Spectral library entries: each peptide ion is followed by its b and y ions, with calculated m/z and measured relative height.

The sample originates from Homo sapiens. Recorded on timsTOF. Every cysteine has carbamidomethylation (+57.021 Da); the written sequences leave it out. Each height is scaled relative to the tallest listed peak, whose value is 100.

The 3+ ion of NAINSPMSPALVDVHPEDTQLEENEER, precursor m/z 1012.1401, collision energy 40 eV
#1 299.171 / 53 [b3]
#2 413.214 / 31 [b4]
#3 433.204 / 41 [y3]
#4 500.246 / 38 [b5]
#5 597.299 / 86 [b6]
#6 728.340 / 28 [b7]
#7 805.332 / 24 [y6]
#8 815.372 / 72 [b8]
#9 944.449 / 100 [b18++]
#10 969.937 / 47 [y16++]
#11 983.461 / 25 [b10]
#12 1026.479 / 34 [y17++]
#13 1110.524 / 57 [y19++]
#14 1219.561 / 66 [y21++]
#15 1268.087 / 55 [y22++]
#16 1310.641 / 57 [b13]
#17 1311.603 / 59 [y23++]
#18 1368.625 / 45 [y24++]
#19 1430.651 / 63 [b26++]
#20 1488.645 / 20 [y12]

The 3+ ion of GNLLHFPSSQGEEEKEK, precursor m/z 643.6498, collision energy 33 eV
#1 276.155 / 82 [y2]
#2 404.250 / 41 [y3]
#3 424.703 / 66 [y7++]
#4 533.293 / 70 [y4]
#5 541.275 / 40 [b10++]
#6 575.765 / 52 [y10++]
#7 662.336 / 22 [y5]
#8 682.367 / 100 [b6]
#9 763.350 / 57 [b14++]
#10 766.355 / 45 [y13++]
#11 791.378 / 27 [y6]
#12 848.400 / 71 [y7]
#13 866.452 / 51 [b8]
#14 936.460 / 52 [y16++]
#15 953.484 / 38 [b9]

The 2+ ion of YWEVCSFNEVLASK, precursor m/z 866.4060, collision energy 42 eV
#1 350.150 / 76 [b2]
#2 418.266 / 57 [y4]
#3 479.193 / 100 [b3]
#4 517.334 / 81 [y5]
#5 578.261 / 82 [b4]
#6 760.420 / 62 [y7]
#7 907.488 / 66 [y8]
#8 1154.551 / 67 [y10]
#9 1253.620 / 49 [y11]
#10 1382.662 / 36 [y12]

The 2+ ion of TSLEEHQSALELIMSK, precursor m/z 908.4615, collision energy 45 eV
#1 234.145 / 12 [y2]
#2 478.269 / 84 [y4]
#3 697.315 / 68 [b6]
#4 825.374 / 59 [b7]
#5 833.480 / 61 [y7]
#6 983.443 / 51 [b9]
#7 1096.527 / 46 [b10]
#8 1119.608 / 82 [y10]
#9 1225.570 / 100 [b11]
#10 1451.738 / 28 [b13]

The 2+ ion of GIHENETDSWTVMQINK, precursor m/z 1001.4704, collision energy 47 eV
#1 261.156 / 61 [y2]
#2 374.240 / 44 [y3]
#3 437.214 / 58 [b4]
#4 502.298 / 100 [y4]
#5 633.339 / 70 [y5]
#6 781.348 / 63 [b7]
#7 833.455 / 65 [y7]
#8 896.374 / 27 [b8]
#9 983.406 / 42 [b9]
#10 1019.534 / 17 [y8]
#11 1169.486 / 16 [b10]
#12 1322.641 / 19 [y11]

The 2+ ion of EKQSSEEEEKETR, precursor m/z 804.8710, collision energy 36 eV
#1 386.203 / 100 [b3]
#2 689.310 / 62 [b6]
#3 920.432 / 36 [y7]
#4 1049.475 / 9 [y8]
#5 1076.438 / 64 [b9]
#6 1333.575 / 39 [b11]

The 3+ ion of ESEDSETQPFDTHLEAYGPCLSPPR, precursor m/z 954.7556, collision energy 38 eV
#1 369.224 / 94 [y3]
#2 456.257 / 30 [y4]
#3 461.151 / 72 [b4]
#4 548.183 / 38 [b5]
#5 677.226 / 37 [b6]
#6 729.371 / 48 [y6]
#7 778.274 / 21 [b7]
#8 799.393 / 17 [y14++]
#9 826.424 / 18 [y7]
#10 856.907 / 32 [y15++]
#11 883.445 / 40 [y8]
#12 906.332 / 85 [b8]
#13 908.879 / 43 [b16++]
#14 930.441 / 51 [y16++]
#15 978.967 / 41 [y17++]
#16 990.411 / 47 [b17++]
#17 1046.509 / 28 [y9]
#18 1093.520 / 100 [y19++]
#19 1201.558 / 27 [y21++]

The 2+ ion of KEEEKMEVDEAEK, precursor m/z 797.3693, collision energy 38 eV
#1 347.193 / 64 [y3]
#2 476.235 / 16 [y4]
#3 516.230 / 32 [b4]
#4 644.325 / 25 [b5]
#5 690.330 / 100 [y6]
#6 775.365 / 44 [b6]
#7 819.373 / 49 [y7]
#8 904.408 / 41 [b7]
#9 950.414 / 23 [y8]
#10 1003.477 / 38 [b8]
#11 1078.509 / 14 [y9]